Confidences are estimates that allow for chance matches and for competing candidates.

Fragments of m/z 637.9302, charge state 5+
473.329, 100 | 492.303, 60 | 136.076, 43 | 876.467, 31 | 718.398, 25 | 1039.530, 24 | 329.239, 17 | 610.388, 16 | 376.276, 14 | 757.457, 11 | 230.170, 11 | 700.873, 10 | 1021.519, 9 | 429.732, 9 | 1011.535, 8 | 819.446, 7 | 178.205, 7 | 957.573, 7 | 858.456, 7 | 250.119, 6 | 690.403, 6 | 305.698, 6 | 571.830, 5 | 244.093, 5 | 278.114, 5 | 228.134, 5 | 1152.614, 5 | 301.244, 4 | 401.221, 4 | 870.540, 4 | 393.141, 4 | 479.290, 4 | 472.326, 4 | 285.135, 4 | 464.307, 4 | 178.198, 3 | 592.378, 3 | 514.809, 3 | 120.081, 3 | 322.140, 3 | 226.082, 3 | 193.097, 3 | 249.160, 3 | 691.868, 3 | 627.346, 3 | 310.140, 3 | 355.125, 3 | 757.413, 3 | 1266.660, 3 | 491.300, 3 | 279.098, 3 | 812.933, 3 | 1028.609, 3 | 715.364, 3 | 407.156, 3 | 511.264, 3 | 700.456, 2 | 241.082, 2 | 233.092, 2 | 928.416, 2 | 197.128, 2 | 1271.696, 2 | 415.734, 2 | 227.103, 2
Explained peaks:
473.33,y2
492.30,b2
136.08,immonium Y
876.47,b6
718.40,b4
1039.53,b7
329.24,b1
610.39,y3
376.28,y1
757.46,y4
230.17,cleaved tag
700.87,y10 2+
1021.52,b7-H2O
1011.54,a7
819.45,b5
957.57,y6
858.46,b6-H2O
250.12,internal-NY-CO
690.40,a4
305.70,y3 2+
571.83,y8 2+
244.09,internal-DQ
278.11,internal-NY
228.13,internal-IN
1152.61,b8
301.24,a1
870.54,y5
393.14,internal-NYD
479.29,y6 2+
285.14,internal-FH
464.31,a2
592.38,y3-H2O
514.81,y7 2+
120.08,immonium F
322.14,internal-TGY
691.87,y10-H2O 2+
627.35,y9-H2O 2+
757.41,y11 2+
1266.66,b9
279.10,internal-YD
812.93,y12-NH3 2+
1028.61,y7
407.16,internal-YDQ
1271.70,y9
227.10,internal-PE
Peptide matches:
1. [+229.1629]-VYPETGYINYDQLEENASLFHPK[+229.1629] (firm)
Mods: a TMT 6/10/11-plex tag on the N-terminus and a TMT 6/10/11-plex tag on K23
Cleavages seen: 19 of 22
Source protein: Serine hydroxymethyltransferase, cytosolic (Shmt1, P50431)
Order taken from the database: P3-E4, Y10-Q12

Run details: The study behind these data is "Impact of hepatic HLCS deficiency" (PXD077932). The biological source of the sample is Mus musculus. Recorded for this sample: run type: fraction series; material: liver; genotype: Hlcs floxed; time: 24 h fasted; tmt mix: eGFP-injected control and iCre-injected Hlcs liver knockout; fraction: 4. The proteins had been digested by trypsin. Instrument: Orbitrap Fusion Lumos (fragmentation by HCD).